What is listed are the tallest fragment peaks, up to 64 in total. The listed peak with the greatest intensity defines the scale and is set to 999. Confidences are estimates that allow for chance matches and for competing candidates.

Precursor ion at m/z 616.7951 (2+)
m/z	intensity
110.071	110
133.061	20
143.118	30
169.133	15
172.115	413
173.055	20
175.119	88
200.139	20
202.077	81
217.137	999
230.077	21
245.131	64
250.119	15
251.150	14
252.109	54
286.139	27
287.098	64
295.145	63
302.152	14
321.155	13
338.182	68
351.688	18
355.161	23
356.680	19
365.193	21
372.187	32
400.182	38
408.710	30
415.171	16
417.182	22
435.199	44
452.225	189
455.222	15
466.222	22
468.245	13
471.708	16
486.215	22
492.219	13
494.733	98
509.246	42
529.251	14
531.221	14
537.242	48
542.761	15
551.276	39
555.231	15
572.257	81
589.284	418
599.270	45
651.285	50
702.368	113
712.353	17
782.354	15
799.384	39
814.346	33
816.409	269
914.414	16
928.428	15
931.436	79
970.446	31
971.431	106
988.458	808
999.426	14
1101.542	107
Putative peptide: MIGDNIHNYR 99%
Mods: none
Formula: C52H81N17O16S
Monoisotopic mass: 1231.5768 Da
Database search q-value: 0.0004
Residues whose order the peaks leave open: none
Fragment assignments:
110.071  imm. H
173.055  int GD
175.119  y1+
217.137  a2+
230.077  int DN
245.131  b2+
251.150  int IH
252.109  int HN
286.139  int IGD
287.098  int GDN
302.152  b3+
321.155  y2-NH3+
338.182  y2+
351.688  y5++
365.193  int NIH
400.182  int IGDN
408.710  y6++
415.171  int HNY
417.182  b4+
435.199  y3-NH3+
452.225  y3+
466.222  y7++
486.215  y8-NH3++
494.733  y8++
531.221  b5+
542.761  y9-NH3++
551.276  y9++
572.257  y4-NH3+
589.284  y4+
702.368  y5+
799.384  y6-NH3+
816.409  y6+
914.414  y7-NH3+
931.436  y7+
970.446  y8-H2O+
971.431  y8-NH3+
988.458  y8+
1101.542  y9+

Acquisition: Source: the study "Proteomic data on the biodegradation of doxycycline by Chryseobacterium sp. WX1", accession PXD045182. Species sampled: Chryseobacterium sp. P567. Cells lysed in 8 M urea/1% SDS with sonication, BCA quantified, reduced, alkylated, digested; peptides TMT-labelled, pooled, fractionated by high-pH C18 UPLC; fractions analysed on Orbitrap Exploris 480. Experimental condition: strain: WX1; material: cells; time: 24 h; medium: doxycycline degradation medium. Peptides were generated by digestion with trypsin. The measurements used Orbitrap Exploris 480 as the mass spectrometer and HCD for fragmentation.